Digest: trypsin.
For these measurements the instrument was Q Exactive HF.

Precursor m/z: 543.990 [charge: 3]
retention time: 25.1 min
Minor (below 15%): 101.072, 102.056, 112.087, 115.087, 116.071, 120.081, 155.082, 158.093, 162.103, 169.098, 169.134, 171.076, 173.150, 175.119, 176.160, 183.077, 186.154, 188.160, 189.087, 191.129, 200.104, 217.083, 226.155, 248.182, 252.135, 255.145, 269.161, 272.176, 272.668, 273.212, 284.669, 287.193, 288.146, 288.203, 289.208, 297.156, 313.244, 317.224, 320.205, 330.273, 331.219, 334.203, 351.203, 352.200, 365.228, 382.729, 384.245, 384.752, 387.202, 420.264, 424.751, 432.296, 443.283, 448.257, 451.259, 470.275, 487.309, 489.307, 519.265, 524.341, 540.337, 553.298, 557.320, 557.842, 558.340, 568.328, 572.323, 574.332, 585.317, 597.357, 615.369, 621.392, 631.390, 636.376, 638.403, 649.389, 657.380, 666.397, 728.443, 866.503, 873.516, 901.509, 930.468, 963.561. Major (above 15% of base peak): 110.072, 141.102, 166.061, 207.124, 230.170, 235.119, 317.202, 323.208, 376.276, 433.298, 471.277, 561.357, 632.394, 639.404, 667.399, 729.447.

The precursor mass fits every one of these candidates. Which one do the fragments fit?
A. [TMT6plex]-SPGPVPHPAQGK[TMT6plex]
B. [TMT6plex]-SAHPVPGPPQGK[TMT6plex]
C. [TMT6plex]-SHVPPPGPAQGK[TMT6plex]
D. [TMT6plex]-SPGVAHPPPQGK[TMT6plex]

Option A.

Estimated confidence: high, 99%
Peak assignments: 471.28 is b3 | 667.40 is b5 | 729.45 is y5 | 230.17 is cleaved tag | 639.40 is a5 | 433.30 is y2 | 317.20 is b1 | 632.39 is y4 | 207.12 is internal PH-28 | 561.36 is y3 | 110.07 is imm H | 235.12 is internal PH | 141.10 is internal PA-28 | 376.28 is y1 | 169.10 is internal PA | 289.21 is a1 | 351.20 is internal PGPV | 568.33 is b4 | 101.07 is imm Q | 155.08 is internal PG | 297.16 is internal PAQ | 451.26 is b7^2+ | 252.14 is internal PGP | 901.51 is b7 | 615.37 is y4-17 | 443.28 is a3 | 873.52 is a7 | 365.23 is y5^2+ | 585.32 is internal PGPVPH | 540.34 is a4 | 866.50 is y6 | 200.10 is internal AQ | 657.38 is y11^2+ | 649.39 is b5-18 | 963.56 is y7 | 448.26 is internal PGPVP | 272.67 is y3-17^2+